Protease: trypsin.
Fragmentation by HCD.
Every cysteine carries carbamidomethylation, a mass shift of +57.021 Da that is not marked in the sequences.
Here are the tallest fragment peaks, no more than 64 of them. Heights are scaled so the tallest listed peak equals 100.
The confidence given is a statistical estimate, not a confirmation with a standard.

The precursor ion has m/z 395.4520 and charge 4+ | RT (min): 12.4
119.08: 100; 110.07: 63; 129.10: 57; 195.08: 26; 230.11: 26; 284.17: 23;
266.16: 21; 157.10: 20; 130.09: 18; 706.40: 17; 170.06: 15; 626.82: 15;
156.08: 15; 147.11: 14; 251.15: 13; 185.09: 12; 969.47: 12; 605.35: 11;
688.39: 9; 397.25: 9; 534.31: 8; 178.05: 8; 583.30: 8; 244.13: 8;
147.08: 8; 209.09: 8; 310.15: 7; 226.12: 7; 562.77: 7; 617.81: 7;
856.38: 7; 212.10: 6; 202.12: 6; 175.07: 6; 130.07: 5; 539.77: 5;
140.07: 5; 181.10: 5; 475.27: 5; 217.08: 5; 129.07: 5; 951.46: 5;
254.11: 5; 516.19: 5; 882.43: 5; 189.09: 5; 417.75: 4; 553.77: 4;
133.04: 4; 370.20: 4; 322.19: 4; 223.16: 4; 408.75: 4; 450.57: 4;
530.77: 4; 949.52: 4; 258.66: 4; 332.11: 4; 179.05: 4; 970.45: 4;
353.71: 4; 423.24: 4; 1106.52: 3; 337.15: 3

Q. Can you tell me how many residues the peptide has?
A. 14 residues long.

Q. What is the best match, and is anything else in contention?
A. {"TQPSSEN(deam)KTAHLHK": "high, 99%"}

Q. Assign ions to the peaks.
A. Imm-H (110.07), y1-18 (129.10), y1-17 (130.09), y1 (147.11), a2 (202.12), b2-18 (212.10), b2 (230.11), y2-18 (266.16), y2 (284.17), TAH internal (310.15), AHL internal (322.19), SEN(deam) internal (332.11), y6^2 (353.71), y3 (397.25), y7-18^2 (408.75), y7^2 (417.75), TAHL internal (423.24), y12^3 (450.57), y8^2 (475.27), PSSEN(deam) internal (516.19), y9-18^2 (530.77), y4 (534.31), y10^2 (583.30), y5 (605.35), y11-18^2 (617.81), y11^2 (626.82), y6-18 (688.39), y6 (706.40), b8-17 (856.38), y8 (949.52)

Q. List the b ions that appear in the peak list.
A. b2.